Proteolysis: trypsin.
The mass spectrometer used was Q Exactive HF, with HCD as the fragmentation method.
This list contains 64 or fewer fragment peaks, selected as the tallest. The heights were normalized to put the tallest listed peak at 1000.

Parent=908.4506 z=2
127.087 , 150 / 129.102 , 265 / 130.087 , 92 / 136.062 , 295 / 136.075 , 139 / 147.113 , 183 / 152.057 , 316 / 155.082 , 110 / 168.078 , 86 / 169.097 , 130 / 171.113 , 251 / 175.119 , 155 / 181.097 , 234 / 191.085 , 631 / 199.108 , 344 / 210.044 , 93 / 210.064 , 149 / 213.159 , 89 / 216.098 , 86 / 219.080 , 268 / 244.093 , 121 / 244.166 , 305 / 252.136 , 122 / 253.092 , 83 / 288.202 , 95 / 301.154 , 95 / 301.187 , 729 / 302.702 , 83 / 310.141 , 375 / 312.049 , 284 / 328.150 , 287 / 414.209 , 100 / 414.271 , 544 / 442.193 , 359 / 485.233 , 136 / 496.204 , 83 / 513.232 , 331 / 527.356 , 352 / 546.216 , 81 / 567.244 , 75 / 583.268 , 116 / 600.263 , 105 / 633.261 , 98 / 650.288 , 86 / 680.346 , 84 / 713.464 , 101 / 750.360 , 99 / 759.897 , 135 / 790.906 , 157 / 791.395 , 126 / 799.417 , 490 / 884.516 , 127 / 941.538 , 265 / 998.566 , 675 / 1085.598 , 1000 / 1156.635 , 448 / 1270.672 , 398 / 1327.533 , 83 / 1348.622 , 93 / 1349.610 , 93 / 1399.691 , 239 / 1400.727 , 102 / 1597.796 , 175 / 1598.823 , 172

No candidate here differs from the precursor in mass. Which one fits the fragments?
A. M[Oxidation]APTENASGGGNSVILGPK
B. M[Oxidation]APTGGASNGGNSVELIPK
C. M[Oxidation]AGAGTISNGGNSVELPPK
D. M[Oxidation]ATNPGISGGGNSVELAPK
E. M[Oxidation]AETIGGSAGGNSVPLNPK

A, namely M[Oxidation]APTENASGGGNSVILGPK. Looking at matched b and y ions, we get 16 for A, 6 for B, 5 for C, 5 for D and 5 for E.

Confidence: 0.99
Labelled peaks:
| m/z | ion |
|---|---|
| 129.10 | y1-H2O |
| 130.09 | y1-NH3 |
| 147.11 | y1 |
| 155.08 | b2-CH4SO |
| 169.10 | int AP |
| 171.11 | int LG |
| 181.10 | int PT-H2O |
| 191.09 | a2 |
| 199.11 | int PT |
| 213.16 | int VI |
| 216.10 | int ASG |
| 219.08 | b2 |
| 244.09 | int EN |
| 244.17 | y2 |
| 252.14 | b3-CH4SO |
| 301.19 | y3 |
| 310.14 | int PTE-H2O |
| 328.15 | int PTE |
| 414.27 | y4 |
| 442.19 | int PTEN |
| 513.23 | int PTENA |
| 527.36 | y5 |
| 546.22 | b5 |
| 600.26 | int PTENAS |
| 713.46 | y7 |
| 790.91 | y17-NH3 2+ |
| 799.42 | y17 2+ |
| 884.52 | y9 |
| 941.54 | y10 |
| 998.57 | y11 |
| 1085.60 | y12 |
| 1156.64 | y13 |
| 1270.67 | y14 |
| 1597.80 | y17 |